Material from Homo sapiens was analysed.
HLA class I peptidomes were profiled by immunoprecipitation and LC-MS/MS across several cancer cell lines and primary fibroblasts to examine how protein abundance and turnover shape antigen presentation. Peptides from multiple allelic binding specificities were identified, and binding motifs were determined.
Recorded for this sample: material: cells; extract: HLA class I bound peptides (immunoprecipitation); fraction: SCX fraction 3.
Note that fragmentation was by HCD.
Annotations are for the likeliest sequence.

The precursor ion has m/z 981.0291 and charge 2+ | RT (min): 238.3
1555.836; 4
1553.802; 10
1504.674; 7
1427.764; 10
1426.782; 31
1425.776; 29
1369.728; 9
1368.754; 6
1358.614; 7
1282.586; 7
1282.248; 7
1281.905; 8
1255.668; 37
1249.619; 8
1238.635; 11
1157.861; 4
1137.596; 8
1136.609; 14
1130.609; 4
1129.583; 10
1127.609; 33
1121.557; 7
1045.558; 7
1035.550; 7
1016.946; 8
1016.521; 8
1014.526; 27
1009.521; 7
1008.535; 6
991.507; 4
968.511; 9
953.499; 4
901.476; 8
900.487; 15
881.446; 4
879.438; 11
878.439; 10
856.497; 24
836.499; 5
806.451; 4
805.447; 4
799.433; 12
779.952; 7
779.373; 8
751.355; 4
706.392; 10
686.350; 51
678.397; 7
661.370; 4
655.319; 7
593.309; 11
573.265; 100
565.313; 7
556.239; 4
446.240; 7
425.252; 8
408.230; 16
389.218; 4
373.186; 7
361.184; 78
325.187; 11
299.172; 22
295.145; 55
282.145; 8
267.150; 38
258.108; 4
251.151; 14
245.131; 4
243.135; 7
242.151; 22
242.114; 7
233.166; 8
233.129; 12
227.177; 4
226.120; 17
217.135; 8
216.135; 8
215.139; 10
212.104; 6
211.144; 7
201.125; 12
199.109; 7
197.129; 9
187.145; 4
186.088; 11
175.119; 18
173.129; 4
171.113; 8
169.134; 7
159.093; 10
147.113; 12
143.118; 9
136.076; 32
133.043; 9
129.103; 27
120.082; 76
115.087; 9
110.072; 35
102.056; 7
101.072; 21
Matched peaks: 361.184 -> y3, 573.265 -> y5, 686.350 -> y6, 799.433 -> y7, 900.487 -> y8, 1014.526 -> y9, 1127.609 -> y10, 1255.668 -> y11, 1368.754 -> y12, 1425.776 -> y13, 295.145 -> b2, 408.230 -> b3, 593.309 -> b5, 706.392 -> b6, 556.239 -> y5-NH3, 1238.635 -> y11-NH3, 267.150 -> a2, 565.313 -> a5, 678.397 -> a6, 143.118 -> internal GI-CO, 171.113 -> internal GI, 186.088 -> internal QG, 187.145 -> internal TI-CO, 197.129 -> internal TI-H2O, 211.144 -> internal LP, 215.139 -> internal TI, 227.177 -> internal IL, 242.151 -> internal LQ, 299.172 -> internal LQG, 389.218 -> internal FLQ, 446.240 -> internal FLQG, 101.072 -> imm(Q), 120.082 -> imm(F), 1426.782 -> y13 isotope
Hits: {"FFLQGIQLNTILPDARD": "very high, 99%"}
PTMs: none
Theoretical neutral mass: 1960.0418 Da
Intensity explained: 57%
Cleavages seen: 12 of 16
Protein match: Lysosome-associated membrane glycoprotein 1 (LAMP1, P11279)
Taxon: Homo sapiens
Precursor neutral mass: 1960.044 Da
Stretches of unproven order: P13-D14, A15-D17